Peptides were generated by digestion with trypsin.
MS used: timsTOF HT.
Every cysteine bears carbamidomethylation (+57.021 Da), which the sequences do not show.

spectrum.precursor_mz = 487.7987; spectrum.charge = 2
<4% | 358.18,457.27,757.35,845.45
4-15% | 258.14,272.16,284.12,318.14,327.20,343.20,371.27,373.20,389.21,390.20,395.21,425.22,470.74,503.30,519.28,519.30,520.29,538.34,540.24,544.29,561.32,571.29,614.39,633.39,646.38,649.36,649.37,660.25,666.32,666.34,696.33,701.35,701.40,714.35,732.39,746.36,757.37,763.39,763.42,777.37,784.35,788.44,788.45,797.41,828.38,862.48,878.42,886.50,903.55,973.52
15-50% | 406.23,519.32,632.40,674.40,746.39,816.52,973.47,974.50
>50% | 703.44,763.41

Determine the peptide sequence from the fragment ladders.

Given a precursor m/z of 487.7987 and a charge of 2+, the neutral mass equals 973.583 Da.

y-ion series, C-terminus onward, starting at 19.018 (water plus a proton):
y ion 406.23: +387.21 = a stretch of undetermined residues
y ion 519.32: +113.09 = L/I
y ion 632.40: +113.08 = L/I
y ion 703.44: +71.04 = A
y ion 816.52: +113.08 = L/I
y ion 903.55: +87.03 = S
From the last y ion up to MH+: 71.04 = A

b series from the N-terminal end, starting value H+ (1.007):
b ion 272.16: +271.15 = a stretch of undetermined residues
b ion 343.20: +71.04 = A

The steps fix ASLALL(387.21 Da), where a mass stands for residues that they leave open. Read L as L or I.

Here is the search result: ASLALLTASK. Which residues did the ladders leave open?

387.21 = TASK (calculated 387.212)
Whole peptide: calculated 973.581 Da, measured 973.583.

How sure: firm
Fragment matches: 272.16: b3, 343.20: b4, 389.21: y4-17, 406.23: y4, 519.32: y5, 614.39: y6-18, 632.40: y6, 703.44: y7, 816.52: y8, 903.55: y9